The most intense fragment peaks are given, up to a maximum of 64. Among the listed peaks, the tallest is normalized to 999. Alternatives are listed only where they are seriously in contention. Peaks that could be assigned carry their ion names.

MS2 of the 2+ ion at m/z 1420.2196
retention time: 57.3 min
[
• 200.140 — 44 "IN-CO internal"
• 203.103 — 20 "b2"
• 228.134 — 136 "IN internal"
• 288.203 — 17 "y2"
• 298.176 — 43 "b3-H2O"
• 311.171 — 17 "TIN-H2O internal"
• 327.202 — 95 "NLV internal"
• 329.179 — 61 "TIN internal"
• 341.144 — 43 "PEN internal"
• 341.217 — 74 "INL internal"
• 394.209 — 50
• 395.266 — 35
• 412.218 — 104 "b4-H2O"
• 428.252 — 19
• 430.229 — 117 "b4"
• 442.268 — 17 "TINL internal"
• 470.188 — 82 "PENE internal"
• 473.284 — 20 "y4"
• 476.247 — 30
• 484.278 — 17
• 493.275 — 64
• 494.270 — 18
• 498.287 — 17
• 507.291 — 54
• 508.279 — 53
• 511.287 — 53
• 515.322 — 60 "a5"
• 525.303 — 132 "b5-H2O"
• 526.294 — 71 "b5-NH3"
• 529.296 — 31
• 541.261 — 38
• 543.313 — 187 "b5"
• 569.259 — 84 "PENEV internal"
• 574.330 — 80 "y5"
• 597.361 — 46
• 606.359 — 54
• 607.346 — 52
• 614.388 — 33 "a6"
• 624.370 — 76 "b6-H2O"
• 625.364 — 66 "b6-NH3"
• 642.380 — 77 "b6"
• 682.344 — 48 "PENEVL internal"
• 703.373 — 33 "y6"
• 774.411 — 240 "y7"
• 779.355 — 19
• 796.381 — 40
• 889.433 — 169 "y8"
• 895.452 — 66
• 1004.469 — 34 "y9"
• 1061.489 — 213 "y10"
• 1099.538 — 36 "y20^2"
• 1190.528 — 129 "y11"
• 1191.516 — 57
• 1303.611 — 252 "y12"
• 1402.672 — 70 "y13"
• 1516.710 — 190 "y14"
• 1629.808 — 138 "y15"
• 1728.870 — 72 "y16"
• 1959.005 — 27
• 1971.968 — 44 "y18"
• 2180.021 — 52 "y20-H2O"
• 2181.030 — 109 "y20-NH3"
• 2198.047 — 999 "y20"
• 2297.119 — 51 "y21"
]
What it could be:
1. TTINLVPENEVLNVLEGDDAETNALR - 99%
Modifications: none | Elemental formula: C120H199N33O46 | Calculated monoisotopic mass: 2838.4247 Da | Intensity explained: 85% | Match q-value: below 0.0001

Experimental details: In terms of species, the sample is from Salmonella enterica subsp. enterica serovar Cerro. Sample conditions: strain: Cerro 87; material: cell lysate pull-down; medium: LB; treatment: PT-modified DNA probe B12 pull-down. Proteins were subjected to digestion with trypsin. Instrument used: Q Exactive.